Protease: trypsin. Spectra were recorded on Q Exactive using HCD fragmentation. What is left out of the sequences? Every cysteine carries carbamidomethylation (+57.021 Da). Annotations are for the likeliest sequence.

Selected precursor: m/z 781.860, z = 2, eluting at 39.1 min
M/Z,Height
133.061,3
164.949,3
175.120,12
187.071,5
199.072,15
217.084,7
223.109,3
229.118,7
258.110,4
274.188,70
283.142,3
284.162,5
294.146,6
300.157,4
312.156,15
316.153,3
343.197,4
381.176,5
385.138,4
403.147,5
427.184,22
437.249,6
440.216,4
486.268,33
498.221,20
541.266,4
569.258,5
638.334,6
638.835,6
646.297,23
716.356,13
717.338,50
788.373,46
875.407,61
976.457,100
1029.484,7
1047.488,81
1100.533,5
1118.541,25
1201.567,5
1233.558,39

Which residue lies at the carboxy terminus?
Arginine (R).

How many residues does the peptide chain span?
15 amino acid residues.

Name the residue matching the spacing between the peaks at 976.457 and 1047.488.
The interval measures 71.031 and matches alanine (A), residue mass 71.037.

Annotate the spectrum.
{"175.120": "y1 +R", "274.188": "y2 +V", "486.268": "y4 +PD", "646.297": "y5 +C", "717.338": "y6 +A", "788.373": "y7 +A", "875.407": "y8 +S", "976.457": "y9 +T", "1047.488": "y10 +A", "1118.541": "y11 +A", "1233.558": "y12 +D", "217.084": "b2 +ES", "1029.484": "y10-H2O", "1100.533": "y11-H2O", "199.072": "b2-H2O", "312.156": "b3-H2O", "427.184": "b4-H2O", "498.221": "b5-H2O", "569.258": "b6-H2O", "187.071": "DA internal", "229.118": "ID internal", "258.110": "DAA internal", "300.157": "IDA internal", "316.153": "SID internal"}

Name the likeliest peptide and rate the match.
ESIDAATSAACPDVR (confidence 99%)

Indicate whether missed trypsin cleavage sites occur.
None.

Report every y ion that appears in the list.
y1, y2, y4, y5, y6, y7, y8, y9, y10, y11 and y12.